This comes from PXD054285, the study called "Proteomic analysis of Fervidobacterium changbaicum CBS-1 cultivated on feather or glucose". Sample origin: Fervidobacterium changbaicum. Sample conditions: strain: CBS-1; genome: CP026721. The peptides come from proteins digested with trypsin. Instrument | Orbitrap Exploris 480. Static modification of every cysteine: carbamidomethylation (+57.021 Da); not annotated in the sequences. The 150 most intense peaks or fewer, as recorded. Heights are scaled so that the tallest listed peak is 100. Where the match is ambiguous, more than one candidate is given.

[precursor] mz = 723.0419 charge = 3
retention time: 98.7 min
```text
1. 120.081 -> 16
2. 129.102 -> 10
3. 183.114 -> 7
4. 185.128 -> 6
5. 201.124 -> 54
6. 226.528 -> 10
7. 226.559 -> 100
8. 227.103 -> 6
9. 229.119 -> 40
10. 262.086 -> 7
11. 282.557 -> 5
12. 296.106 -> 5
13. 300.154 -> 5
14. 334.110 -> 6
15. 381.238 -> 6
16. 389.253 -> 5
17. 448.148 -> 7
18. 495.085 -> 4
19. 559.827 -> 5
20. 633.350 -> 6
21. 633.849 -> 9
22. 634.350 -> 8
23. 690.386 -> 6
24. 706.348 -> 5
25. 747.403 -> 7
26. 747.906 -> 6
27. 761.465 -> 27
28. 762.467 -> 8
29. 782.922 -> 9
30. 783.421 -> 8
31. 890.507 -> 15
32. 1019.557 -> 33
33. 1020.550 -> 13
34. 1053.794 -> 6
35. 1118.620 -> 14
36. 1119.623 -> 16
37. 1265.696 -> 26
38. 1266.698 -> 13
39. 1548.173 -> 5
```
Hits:
  DLLNM(+15.99)ADIFVEEPFKITR, secure
Mass error: +0.4 ppm
Share of listed intensity explained: 62%
Backbone bonds with an ion: 9 of 17
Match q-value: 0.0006
Source protein: Uncharacterized protein (CBS1_04960, A0ABX5QRW9)
Location: 250-267
Neutral mass: 2166.104 Da
Peak labels:
| m/z | ion |
|---|---|
| 120.081 | imm F |
| 201.124 | a2 |
| 227.103 | int. EP |
| 229.119 | b2 |
| 262.086 | int. NM(+15.99) |
| 300.154 | int. ADI |
| 381.238 | y6++ |
| 389.253 | y3 |
| 448.148 | int. NM(+15.99)AD |
| 633.350 | y10++ |
| 747.403 | y12++ |
| 747.906 | y12++ M+1 |
| 761.465 | y6 |
| 762.467 | y6 M+1 |
| 782.922 | y13++ |
| 783.421 | y13++ M+1 |
| 890.507 | y7 |
| 1019.557 | y8 |
| 1118.620 | y9 |
| 1119.623 | y9 M+1 |
| 1265.696 | y10 |
| 1266.698 | y10 M+1 |